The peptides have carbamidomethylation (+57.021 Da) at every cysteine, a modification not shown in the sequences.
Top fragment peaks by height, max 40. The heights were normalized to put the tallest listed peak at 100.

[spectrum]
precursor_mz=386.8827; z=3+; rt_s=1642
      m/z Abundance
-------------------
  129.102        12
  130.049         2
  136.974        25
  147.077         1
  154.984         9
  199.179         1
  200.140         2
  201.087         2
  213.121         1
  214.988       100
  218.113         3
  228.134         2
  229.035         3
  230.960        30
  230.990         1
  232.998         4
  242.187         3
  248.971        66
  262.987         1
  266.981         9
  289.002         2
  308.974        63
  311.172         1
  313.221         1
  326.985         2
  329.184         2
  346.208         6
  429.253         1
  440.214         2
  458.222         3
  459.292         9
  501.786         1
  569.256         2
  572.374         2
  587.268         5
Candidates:
#1 KAEEELIKAQ	90%
Mods: none
Monoisotopic mass: 1157.6292 Da
Precursor mass error: -2.5 ppm
Matched intensity: 11%
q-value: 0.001
Order taken from the database: K1-A2
Peak labels:
y4	459.292
y3	346.208
b5	587.268
b4	458.222
y2	218.113
b4-H2O	440.214
b3	329.184
b2	200.140
b5-H2O	569.256
y2-NH3	201.087
y1-NH3	130.049
y5	572.374
y1	147.077
b3-H2O	311.172

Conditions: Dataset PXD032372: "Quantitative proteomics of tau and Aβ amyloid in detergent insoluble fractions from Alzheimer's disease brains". The sample was sourced from Homo sapiens. Sample details: material: frontal cortex; clinical group: Alzheimer's disease. Digestion protease: Lys-N. These are HCD spectra acquired on Orbitrap Eclipse.